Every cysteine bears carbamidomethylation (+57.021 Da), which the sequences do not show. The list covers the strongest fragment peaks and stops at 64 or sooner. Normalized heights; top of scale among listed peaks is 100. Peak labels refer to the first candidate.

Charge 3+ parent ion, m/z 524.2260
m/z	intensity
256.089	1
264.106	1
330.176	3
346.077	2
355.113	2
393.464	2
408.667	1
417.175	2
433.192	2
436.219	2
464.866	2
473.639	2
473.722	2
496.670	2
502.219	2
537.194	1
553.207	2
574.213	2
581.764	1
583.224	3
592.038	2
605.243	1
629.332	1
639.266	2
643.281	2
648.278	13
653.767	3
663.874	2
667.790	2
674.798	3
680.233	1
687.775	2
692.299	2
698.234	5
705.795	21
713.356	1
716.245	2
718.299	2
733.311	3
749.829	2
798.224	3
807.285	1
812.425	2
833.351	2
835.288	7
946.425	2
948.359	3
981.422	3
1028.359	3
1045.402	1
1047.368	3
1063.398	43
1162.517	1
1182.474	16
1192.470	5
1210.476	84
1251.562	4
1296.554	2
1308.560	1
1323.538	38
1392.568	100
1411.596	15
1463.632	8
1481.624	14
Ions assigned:
b6	698.23
b7	835.29
b8	948.36
b9	1063.40
b10	1210.48
b11	1323.54
b12(2+)	705.80
b13	1481.62
b6-H2O	680.23
b9-H2O	1045.40
b10-H2O	1192.47
b11-NH3(2+)	653.77
b12-H2O	1392.57
b13-H2O	1463.63
a10	1182.47
Possible peptides:
* DDDTNHHIDFISAA 0.95
PTMs: none
Chemical formula: C66H95N19O26
Explained intensity: 75%
Bond coverage: 8 of 13
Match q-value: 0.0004
Protein: Ubiquitin-activating enzyme E1 1 (PDIGIT_LOCUS1867, A0A9W4U4U1)
Location: 831-844
Protein's organism: Periconia digitata
Precursor neutral mass: 1569.656 Da
Residues the ladder does not order: D1-H6

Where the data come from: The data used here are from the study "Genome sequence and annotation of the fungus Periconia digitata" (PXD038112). Sampled organism(s): Periconia digitata. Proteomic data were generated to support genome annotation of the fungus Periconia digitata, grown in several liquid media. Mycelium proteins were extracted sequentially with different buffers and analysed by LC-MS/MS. For digestion, trypsin was used. The peptides were measured on timsTOF Pro.